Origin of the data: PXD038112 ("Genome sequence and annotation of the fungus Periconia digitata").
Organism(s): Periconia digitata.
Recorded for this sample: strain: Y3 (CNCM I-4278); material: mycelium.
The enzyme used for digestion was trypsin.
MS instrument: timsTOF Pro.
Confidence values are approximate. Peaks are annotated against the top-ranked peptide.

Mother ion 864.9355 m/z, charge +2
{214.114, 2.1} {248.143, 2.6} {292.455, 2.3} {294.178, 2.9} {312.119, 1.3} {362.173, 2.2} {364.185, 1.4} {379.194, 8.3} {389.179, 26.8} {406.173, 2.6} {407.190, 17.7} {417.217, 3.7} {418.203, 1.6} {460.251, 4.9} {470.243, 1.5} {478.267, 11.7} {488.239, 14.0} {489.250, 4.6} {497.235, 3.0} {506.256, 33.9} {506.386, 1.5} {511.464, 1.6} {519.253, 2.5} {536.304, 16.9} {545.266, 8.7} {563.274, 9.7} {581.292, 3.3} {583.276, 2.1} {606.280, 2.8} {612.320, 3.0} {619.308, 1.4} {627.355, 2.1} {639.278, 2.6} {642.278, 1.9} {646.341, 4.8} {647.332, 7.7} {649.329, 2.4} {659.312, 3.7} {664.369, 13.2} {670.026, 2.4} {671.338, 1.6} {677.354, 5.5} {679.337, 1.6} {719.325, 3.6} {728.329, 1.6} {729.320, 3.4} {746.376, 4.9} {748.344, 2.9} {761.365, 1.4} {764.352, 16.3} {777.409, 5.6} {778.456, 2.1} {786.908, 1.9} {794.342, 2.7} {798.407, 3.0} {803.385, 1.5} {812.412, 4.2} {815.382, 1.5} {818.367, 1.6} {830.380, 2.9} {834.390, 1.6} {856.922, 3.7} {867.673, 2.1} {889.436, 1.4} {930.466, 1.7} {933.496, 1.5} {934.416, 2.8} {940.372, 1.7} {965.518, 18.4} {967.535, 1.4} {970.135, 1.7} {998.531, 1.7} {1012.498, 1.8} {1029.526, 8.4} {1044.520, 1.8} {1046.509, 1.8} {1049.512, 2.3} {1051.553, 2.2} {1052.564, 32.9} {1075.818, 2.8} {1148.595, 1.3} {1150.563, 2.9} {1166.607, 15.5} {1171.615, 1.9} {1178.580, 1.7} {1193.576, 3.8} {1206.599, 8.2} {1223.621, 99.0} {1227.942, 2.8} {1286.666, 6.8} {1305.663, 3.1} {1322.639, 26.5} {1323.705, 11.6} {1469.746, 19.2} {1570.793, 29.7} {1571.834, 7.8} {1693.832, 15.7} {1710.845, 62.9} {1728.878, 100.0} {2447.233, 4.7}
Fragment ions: {"y2 +FK": 294.178, "y4 +EL": 536.304, "y5 +Q": 664.369, "y8 +TSI": 965.518, "y9 +S": 1052.564, "y10 +N": 1166.607, "y11 +G": 1223.621, "y11^2": 612.320, "y13 +FV": 1469.746, "y14 +T": 1570.793, "b4": 407.190, "b5 +V": 506.256, "b6 +G": 563.274, "b8 +NS": 764.352, "b12": 1193.576, "b13 +E": 1322.639, "y5-H2O": 646.341, "y5-NH3": 647.332, "y10-H2O": 1148.595, "y11-NH3": 1206.599, "y12-NH3": 1305.663, "y14-NH3^2": 777.409, "y15-H2O^2": 812.412, "b4-H2O": 389.179, "b5-H2O": 488.239, "b6-H2O": 545.266, "b7-H2O": 659.312, "b10-H2O": 934.416, "a4": 379.194, "precursor": 1728.878, "internal FVGN": 418.203}
Best candidate: SATFVGNSTSIQELFK [0.99]
Modifications: none
Formula: C77H121N19O26
Backbone bonds with an ion: 11 of 15
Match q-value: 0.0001